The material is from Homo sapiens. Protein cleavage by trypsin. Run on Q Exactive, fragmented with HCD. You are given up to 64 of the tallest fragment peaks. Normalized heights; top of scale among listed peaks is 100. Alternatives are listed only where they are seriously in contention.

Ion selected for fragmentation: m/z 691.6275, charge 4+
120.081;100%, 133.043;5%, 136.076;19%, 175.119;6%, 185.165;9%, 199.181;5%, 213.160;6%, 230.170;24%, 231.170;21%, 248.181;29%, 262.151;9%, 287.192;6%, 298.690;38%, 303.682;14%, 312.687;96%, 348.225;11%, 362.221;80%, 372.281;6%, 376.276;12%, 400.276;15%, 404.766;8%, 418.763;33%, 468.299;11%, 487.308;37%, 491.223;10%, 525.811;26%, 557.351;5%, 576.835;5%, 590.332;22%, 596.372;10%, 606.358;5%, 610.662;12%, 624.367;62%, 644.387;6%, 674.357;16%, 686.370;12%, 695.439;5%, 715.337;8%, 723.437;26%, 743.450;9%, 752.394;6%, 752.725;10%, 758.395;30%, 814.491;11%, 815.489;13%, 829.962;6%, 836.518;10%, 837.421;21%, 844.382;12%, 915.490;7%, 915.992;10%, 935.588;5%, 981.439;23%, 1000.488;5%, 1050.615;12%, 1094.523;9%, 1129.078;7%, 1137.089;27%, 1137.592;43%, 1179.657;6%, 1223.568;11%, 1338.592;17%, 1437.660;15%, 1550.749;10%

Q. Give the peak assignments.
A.
m/z 231.170: y(2)
m/z 287.192: b(1)
m/z 400.276: b(2)
m/z 487.308: b(3)
m/z 624.367: b(4)
m/z 312.687: b(4)(2+)
m/z 723.437: b(5)
m/z 362.221: b(5)(2+)
m/z 836.518: b(6)
m/z 418.763: b(6)(2+)
m/z 935.588: b(7)
m/z 468.299: b(7)(2+)
m/z 1050.615: b(8)
m/z 525.811: b(8)(2+)
m/z 1179.657: b(9)
m/z 590.332: b(9)(2+)
m/z 915.490: b(14)(2+)
m/z 610.662: b(14)(3+)
m/z 686.370: b(16)(3+)
m/z 1137.089: b(18)(2+)
m/z 758.395: b(18)(3+)
m/z 213.160: y(2)-H2O
m/z 303.682: b(4)-H2O(2+)
m/z 372.281: a(2)
m/z 596.372: a(4)
m/z 695.439: a(5)
m/z 120.081: imm. F
m/z 230.170: cleaved tag
m/z 915.992: b(14)(2+) M+1
m/z 1137.592: b(18)(2+) M+1

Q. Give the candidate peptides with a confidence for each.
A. (tmt)-GISHVIVDEIHERDINTDFLLV - confident

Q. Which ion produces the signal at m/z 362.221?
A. The peak at m/z 362.221 is assigned to b(5)(2+), which represents the first 5 residues (GISHV), charge 2+.